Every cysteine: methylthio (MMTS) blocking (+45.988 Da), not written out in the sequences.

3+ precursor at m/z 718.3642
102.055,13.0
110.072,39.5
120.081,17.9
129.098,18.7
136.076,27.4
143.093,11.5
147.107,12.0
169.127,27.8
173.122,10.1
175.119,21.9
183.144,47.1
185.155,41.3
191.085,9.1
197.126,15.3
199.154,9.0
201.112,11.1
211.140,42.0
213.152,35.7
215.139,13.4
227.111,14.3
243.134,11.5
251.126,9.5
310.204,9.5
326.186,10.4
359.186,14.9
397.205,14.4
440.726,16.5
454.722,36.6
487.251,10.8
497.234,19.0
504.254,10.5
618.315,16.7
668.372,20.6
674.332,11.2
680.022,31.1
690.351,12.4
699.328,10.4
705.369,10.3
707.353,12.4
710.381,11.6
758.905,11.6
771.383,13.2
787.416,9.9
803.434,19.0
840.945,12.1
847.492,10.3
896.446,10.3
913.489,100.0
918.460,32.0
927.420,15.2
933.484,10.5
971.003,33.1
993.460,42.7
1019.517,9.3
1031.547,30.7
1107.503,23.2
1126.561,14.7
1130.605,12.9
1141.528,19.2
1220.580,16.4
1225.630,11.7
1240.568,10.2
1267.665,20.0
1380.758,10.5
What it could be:
#1 GPHTVNVTYDGVPVPNSPFR (fairly confident, 90%)
Chemical formula: C97H145N27O29; Precursor error: +0.3 ppm; Matched intensity: 21%; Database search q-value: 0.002; Precursor neutral mass: 2152.071 Da; Residues whose order the peaks leave open: G1-V7, Y9-G11, P13-V14, P15-F19
Peak annotations:
102.055,13.0 ?
110.072,39.5 immonium H
120.081,17.9 immonium F
129.098,18.7 ?
136.076,27.4 immonium Y
143.093,11.5 ?
147.107,12.0 ?
169.127,27.8 ?
173.122,10.1 ?
175.119,21.9 y1
183.144,47.1 ?
185.155,41.3 ?
191.085,9.1 ?
197.126,15.3 ?
199.154,9.0 ?
201.112,11.1 ?
211.140,42.0 ?
213.152,35.7 ?
215.139,13.4 ?
227.111,14.3 ?
243.134,11.5 ?
251.126,9.5 ?
310.204,9.5 ?
326.186,10.4 ?
359.186,14.9 y6²⁺
397.205,14.4 ?
440.726,16.5 ?
454.722,36.6 ?
487.251,10.8 ?
497.234,19.0 ?
504.254,10.5 ?
618.315,16.7 ?
668.372,20.6 ?
674.332,11.2 y12²⁺
680.022,31.1 ?
690.351,12.4 ?
699.328,10.4 ?
705.369,10.3 b7
707.353,12.4 ?
710.381,11.6 ?
758.905,11.6 ?
771.383,13.2 ?
787.416,9.9 ?
803.434,19.0 ?
840.945,12.1 ?
847.492,10.3 ?
896.446,10.3 ?
913.489,100.0 y8
918.460,32.0 ?
927.420,15.2 ?
933.484,10.5 ?
971.003,33.1 ?
993.460,42.7 ?
1019.517,9.3 ?
1031.547,30.7 ?
1107.503,23.2 ?
1126.561,14.7 ?
1130.605,12.9 ?
1141.528,19.2 b11
1220.580,16.4 ?
1225.630,11.7 ?
1240.568,10.2 ?
1267.665,20.0 ?
1380.758,10.5 ?

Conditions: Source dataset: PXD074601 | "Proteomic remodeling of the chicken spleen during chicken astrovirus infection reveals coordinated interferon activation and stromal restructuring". Material from Gallus gallus was analysed. Sample conditions: strain: specific-pathogen-free White Leghorn; material: spleen; time: 4 days post-infection. The protease used was trypsin. The instrument in this experiment was Q Exactive.